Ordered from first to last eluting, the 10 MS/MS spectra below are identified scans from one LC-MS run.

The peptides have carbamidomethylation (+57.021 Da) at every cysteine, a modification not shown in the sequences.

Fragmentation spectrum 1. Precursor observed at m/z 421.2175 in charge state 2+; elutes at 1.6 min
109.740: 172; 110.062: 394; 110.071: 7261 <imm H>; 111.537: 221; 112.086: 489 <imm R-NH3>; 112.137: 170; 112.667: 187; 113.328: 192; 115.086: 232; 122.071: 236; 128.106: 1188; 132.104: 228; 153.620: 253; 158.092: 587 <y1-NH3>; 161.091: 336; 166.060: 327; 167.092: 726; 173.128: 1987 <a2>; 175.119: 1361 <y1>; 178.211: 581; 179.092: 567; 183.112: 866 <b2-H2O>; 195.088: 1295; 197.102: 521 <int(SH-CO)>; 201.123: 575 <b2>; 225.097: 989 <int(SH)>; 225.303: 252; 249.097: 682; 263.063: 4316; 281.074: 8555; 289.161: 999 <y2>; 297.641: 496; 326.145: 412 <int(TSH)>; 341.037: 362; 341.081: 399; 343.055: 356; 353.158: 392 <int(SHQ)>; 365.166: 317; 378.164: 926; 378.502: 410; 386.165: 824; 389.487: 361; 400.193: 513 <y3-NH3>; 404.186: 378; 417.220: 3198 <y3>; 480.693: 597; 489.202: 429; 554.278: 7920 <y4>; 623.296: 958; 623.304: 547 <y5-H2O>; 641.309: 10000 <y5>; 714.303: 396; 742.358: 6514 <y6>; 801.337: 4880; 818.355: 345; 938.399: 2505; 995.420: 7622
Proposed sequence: VTSHQNR (99%)
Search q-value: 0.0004
Measured neutral mass: 840.420 Da

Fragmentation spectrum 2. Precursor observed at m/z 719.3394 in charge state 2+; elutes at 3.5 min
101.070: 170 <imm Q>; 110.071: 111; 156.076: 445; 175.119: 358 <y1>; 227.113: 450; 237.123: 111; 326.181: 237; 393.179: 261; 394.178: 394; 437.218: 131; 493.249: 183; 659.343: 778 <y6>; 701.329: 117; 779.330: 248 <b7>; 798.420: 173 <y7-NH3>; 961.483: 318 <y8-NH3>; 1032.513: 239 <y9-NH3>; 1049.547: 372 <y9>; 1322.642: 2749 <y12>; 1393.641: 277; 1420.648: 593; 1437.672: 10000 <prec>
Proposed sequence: DGSEAYRPGTTQR (90%)
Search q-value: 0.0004
Measured neutral mass: 1436.664 Da

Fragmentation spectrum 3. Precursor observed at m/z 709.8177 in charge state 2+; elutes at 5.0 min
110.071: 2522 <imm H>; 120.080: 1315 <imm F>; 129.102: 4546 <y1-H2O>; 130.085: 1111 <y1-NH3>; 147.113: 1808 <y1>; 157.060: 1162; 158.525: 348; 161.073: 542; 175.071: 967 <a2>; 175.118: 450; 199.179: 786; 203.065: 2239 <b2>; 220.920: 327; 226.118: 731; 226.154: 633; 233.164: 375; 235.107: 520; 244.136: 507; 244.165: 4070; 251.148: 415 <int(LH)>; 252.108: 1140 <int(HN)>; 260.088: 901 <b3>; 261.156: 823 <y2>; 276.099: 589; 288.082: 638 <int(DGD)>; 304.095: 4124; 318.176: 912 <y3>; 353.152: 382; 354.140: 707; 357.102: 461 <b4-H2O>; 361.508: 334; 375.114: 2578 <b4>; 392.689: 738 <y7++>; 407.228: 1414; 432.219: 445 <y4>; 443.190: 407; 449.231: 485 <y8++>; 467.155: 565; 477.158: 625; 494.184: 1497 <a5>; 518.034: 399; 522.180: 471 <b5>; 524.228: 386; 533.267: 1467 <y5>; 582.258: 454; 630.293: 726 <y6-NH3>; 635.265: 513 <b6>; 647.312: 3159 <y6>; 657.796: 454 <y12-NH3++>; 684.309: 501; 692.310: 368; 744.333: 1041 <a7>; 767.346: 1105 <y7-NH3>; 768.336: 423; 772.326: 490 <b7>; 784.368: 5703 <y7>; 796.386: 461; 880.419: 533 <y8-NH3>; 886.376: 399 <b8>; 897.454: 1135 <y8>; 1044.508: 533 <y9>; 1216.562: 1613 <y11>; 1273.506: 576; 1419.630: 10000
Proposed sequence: SDGDFLHNTNGNK (99%)
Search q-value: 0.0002
Measured neutral mass: 1417.621 Da

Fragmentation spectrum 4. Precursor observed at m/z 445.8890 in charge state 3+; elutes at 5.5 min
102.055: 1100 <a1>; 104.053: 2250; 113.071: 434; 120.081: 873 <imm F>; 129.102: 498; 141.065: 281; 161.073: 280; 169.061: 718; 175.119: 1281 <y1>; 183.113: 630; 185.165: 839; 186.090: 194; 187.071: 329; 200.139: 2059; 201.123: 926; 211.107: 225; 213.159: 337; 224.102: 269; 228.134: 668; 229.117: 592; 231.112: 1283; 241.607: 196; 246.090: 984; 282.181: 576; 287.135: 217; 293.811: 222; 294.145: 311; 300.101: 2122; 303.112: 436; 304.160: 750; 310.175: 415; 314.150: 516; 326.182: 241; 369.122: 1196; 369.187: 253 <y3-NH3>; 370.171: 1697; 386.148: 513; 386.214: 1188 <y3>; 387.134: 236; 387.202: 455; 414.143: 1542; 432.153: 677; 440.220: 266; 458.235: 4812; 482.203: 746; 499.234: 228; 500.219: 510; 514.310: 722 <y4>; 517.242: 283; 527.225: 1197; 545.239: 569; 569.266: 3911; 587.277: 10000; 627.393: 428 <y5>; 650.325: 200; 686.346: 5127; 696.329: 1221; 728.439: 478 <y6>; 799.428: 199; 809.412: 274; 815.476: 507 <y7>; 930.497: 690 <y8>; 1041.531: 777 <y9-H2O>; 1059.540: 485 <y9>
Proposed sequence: EFEDSTLKPNR (90%)
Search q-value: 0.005
Measured neutral mass: 1334.645 Da

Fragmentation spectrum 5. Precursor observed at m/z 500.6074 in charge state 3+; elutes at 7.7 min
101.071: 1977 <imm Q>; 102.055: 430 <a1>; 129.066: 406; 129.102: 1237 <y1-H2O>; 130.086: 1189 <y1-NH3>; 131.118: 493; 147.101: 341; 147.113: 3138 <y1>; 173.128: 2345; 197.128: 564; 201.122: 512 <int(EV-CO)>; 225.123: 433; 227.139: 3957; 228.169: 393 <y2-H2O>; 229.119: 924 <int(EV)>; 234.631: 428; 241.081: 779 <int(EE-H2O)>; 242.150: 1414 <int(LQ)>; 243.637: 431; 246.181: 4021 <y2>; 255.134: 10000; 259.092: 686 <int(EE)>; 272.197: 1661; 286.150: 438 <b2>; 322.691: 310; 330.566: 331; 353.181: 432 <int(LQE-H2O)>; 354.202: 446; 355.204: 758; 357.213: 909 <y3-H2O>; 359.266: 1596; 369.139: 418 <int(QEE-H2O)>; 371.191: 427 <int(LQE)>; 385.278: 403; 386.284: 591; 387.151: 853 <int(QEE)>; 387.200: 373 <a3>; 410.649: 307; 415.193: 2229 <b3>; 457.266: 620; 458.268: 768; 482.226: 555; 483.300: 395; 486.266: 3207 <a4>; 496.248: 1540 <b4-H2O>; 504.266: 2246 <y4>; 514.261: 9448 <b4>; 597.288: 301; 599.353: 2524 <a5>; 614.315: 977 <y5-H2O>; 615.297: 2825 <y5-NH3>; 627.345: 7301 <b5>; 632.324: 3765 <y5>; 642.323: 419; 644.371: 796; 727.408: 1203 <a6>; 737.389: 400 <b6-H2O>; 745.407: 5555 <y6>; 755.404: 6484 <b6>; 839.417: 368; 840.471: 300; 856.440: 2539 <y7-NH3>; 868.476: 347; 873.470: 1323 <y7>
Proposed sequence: EREVLQLQEEVK (99%)
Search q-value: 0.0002
Measured neutral mass: 1498.800 Da

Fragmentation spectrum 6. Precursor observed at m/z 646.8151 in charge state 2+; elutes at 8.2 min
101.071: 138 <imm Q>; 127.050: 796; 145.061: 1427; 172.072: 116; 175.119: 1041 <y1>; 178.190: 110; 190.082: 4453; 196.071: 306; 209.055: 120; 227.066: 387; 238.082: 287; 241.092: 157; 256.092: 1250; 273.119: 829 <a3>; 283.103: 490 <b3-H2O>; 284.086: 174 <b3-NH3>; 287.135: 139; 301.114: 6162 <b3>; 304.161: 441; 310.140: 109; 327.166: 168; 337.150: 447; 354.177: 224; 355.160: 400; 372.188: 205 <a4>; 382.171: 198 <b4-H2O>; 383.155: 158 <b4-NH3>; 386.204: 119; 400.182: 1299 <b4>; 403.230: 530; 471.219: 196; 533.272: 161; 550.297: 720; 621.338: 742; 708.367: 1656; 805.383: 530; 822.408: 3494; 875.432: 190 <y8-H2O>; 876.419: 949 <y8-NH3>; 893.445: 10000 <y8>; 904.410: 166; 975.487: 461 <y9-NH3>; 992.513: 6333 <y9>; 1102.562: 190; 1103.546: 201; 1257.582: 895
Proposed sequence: DANVLSEQGGFR (90%)
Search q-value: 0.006
Measured neutral mass: 1291.616 Da

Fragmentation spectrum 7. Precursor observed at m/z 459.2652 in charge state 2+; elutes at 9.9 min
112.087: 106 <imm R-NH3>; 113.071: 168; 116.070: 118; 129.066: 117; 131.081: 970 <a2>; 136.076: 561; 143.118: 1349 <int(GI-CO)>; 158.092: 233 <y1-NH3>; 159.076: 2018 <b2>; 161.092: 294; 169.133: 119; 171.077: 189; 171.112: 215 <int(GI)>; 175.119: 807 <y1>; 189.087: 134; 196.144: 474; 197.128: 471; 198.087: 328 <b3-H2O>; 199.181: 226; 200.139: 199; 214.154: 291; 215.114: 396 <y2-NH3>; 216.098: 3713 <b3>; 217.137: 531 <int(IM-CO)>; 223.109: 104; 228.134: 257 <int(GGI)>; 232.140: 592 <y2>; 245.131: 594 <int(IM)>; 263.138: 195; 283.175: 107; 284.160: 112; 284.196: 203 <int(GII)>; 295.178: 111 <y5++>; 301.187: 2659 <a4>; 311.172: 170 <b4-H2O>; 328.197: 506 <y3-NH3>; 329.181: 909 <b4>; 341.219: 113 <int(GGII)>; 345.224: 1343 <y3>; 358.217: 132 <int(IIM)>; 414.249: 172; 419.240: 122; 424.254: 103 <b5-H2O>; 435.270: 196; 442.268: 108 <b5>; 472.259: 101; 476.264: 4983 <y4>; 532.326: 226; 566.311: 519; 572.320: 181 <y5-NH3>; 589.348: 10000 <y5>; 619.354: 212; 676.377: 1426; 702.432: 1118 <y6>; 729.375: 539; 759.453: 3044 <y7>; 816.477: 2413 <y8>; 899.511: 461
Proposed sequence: TGGIIMLGR (99%)
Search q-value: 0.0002
Measured neutral mass: 916.516 Da

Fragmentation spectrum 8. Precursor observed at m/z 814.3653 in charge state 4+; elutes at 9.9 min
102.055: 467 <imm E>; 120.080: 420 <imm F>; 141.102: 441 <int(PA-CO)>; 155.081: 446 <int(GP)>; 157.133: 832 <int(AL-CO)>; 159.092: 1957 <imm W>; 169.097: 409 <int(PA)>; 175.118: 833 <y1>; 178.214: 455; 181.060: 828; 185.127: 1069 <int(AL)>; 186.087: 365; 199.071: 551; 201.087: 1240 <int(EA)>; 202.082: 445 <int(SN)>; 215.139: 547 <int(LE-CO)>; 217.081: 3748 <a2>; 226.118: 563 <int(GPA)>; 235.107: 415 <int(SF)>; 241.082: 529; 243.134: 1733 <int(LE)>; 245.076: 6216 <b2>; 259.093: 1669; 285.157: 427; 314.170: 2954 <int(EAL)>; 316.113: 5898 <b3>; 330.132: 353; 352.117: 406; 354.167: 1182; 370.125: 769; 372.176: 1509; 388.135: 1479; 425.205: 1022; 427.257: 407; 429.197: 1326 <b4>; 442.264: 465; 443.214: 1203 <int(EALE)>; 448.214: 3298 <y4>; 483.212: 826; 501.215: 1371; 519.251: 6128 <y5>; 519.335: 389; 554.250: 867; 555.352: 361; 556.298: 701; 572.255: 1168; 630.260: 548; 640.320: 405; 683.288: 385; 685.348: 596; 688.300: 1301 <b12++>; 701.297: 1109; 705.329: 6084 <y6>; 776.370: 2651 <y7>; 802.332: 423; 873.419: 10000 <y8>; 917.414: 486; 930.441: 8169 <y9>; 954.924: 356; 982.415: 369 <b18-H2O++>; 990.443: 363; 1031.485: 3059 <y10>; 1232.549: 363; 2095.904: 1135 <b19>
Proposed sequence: DEALEDEDSKKDDGISFSNQTGPAWAGSER (90%)
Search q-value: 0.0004
Measured neutral mass: 3253.432 Da

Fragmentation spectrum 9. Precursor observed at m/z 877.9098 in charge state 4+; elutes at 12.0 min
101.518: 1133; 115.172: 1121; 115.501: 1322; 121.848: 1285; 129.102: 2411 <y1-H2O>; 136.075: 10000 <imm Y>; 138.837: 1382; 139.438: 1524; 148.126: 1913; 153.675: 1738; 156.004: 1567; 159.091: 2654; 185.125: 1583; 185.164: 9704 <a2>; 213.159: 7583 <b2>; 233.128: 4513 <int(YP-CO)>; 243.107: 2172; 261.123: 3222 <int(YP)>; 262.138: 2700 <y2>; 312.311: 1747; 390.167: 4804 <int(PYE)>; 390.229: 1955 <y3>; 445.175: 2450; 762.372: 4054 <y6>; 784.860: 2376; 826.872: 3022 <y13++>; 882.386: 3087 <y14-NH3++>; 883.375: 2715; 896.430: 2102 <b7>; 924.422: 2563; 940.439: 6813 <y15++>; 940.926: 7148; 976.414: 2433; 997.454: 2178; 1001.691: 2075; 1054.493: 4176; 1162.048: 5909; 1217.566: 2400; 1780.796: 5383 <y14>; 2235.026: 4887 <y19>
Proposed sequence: IVYPYEMYQSGANLVQCNTRPFDNEEKDK (90%)
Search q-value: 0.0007
Measured neutral mass: 3507.610 Da

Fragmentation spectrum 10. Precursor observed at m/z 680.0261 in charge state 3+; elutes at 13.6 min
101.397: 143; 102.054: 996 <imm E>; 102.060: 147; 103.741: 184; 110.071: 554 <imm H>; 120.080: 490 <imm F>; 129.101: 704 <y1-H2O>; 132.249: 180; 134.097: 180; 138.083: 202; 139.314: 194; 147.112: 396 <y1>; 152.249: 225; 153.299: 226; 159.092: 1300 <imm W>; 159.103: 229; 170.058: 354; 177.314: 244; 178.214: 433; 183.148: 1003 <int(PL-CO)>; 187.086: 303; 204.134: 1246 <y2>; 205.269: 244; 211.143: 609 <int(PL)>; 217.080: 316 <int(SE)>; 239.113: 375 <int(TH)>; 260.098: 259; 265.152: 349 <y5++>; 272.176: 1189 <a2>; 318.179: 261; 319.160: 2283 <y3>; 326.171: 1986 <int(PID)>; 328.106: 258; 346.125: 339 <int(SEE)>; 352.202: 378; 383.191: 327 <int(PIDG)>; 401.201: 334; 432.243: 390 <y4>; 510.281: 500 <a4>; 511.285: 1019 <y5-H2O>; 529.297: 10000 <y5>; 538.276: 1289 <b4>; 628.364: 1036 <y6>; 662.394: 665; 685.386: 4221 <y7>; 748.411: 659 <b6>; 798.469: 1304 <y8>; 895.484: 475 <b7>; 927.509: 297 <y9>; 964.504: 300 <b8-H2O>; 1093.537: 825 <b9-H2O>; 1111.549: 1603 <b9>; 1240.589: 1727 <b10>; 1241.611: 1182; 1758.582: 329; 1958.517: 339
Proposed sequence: WITHPLFSEELGVPIDGK (99%)
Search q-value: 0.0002
Measured neutral mass: 2037.056 Da

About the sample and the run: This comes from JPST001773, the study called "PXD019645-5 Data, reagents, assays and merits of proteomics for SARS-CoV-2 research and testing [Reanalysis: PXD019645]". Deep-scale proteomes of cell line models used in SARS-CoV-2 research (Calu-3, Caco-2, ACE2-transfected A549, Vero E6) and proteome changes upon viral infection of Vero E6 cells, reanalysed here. The protease used was trypsin. The instrument was Orbitrap Fusion Lumos.